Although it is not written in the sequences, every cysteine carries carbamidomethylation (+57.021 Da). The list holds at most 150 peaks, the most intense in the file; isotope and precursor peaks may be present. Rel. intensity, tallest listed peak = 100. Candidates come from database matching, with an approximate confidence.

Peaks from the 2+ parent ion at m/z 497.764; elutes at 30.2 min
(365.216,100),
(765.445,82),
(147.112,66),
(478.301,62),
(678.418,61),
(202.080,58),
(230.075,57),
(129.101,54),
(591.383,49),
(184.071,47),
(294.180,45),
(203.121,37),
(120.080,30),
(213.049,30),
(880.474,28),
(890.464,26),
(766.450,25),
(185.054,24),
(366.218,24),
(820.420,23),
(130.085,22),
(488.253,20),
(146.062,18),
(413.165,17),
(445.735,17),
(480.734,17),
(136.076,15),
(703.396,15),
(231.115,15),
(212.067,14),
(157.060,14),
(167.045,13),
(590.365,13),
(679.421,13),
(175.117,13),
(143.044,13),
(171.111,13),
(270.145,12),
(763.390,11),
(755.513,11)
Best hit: NDSSIIAFK, near certain
Monoisotopic mass: 993.5131 Da; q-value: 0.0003; Precursor neutral mass: 993.513 Da
Labelled peaks: 365.216 -> y3, 765.445 -> y7, 147.112 -> y1, 478.301 -> y4, 678.418 -> y6, 202.080 -> a2, 230.075 -> b2, 129.101 -> y1-H2O, 591.383 -> y5, 294.180 -> y2, 120.080 -> F immonium, 213.049 -> b2-NH3, 880.474 -> y8, 766.450 -> y7 13C, 366.218 -> y3 13C, 130.085 -> y1-NH3, 212.067 -> b2-H2O, 679.421 -> y6 13C

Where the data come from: The proteins underwent trypsin digestion. Fragmentation by HCD; spectra measured on Orbitrap Exploris 480.